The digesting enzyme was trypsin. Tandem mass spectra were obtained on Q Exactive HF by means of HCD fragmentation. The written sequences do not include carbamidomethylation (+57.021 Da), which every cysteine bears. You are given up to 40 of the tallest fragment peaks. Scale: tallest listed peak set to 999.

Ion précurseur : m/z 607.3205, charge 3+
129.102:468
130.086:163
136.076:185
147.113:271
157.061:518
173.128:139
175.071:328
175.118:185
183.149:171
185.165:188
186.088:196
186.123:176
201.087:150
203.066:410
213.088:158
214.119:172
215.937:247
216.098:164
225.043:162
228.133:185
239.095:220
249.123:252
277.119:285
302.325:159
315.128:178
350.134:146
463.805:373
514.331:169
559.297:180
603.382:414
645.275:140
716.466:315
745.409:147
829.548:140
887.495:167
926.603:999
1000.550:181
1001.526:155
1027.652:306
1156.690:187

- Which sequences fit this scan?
  SDFENAETPLISQLKK
Match probability: 99%
Other candidates: -

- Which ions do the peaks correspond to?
  147.11 = y(1), 603.38 = y(5), 716.47 = y(6), 829.55 = y(7), 926.60 = y(8), 463.81 = y(8) 2+, 1027.65 = y(9), 514.33 = y(9) 2+, 1156.69 = y(10), 203.07 = b(2), 350.13 = b(3), 129.10 = y(1)-H2O, 130.09 = y(1)-NH3, 175.07 = a(2), 186.09 = int(NA), 201.09 = int(AE), 216.10 = int(SQ), 249.12 = int(FE-CO), 277.12 = int(FE), 315.13 = int(ENA)

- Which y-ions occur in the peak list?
  y1, y5, y6, y7, y8, y9 and y10.

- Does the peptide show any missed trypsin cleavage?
  Cleavage did not occur after K15; the total is 1.